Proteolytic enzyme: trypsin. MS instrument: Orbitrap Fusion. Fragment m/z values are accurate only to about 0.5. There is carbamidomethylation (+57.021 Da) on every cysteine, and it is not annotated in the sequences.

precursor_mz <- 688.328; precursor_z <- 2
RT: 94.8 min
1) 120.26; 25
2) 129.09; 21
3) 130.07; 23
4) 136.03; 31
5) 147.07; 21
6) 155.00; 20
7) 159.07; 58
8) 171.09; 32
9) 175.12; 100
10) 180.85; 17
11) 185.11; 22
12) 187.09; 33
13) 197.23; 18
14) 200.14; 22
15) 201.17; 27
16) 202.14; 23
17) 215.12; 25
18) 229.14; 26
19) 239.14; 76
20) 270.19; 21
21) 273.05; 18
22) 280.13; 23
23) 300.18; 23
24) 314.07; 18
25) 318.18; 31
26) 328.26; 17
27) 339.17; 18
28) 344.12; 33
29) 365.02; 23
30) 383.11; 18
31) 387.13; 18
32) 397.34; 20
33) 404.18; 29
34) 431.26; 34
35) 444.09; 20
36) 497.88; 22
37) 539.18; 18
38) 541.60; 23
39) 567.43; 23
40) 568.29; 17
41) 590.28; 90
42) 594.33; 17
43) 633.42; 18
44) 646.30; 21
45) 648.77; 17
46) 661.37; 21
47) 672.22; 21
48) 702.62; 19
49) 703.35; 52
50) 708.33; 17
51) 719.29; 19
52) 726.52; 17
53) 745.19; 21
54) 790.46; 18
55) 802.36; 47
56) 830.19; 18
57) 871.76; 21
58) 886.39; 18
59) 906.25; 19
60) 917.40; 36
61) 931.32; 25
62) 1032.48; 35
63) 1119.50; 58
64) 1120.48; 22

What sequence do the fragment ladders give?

The precursor, m/z 688.328 with charge state 2+, has neutral mass 1374.641 Da.

Beginning at water plus a proton (19.018), read the y ions from the C-terminus:
y1 175.12: +156.10 = R
y3 404.18: +229.06 = possibly D + N, or K/Q + T
y4 590.28: +186.10 = W
y5 703.35: +113.07 = L/I
y6 802.36: +99.01 = V
y7 917.40: +115.04 = D
y8 1032.48: +115.08 = D
y9 1119.50: +87.02 = S
Last y ion to MH+: 256.15 = maybe K/Q + K/Q

Reading, N- to C-terminus: <gap 256.15>SDDVLW<gap 229.06>R (unresolved stretches are given as masses). Mass does not tell L from I, so L stands for either.

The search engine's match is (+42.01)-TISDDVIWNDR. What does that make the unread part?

256.15: (+42.01)-TI, 256.142 by calculation
229.06: ND, 229.070 by calculation
The whole peptide comes to 1374.642 Da, against 1374.641 measured.

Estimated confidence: firm, 99%
Peak identities: 159.07 imm(W); 175.12 y1; 229.14 a2; 239.14 b2-H2O; 344.12 b3; 387.13 y3-NH3; 404.18 y3; 590.28 y4; 703.35 y5; 802.36 y6; 917.40 y7; 1032.48 y8; 1119.50 y9; 1120.48 y9 13C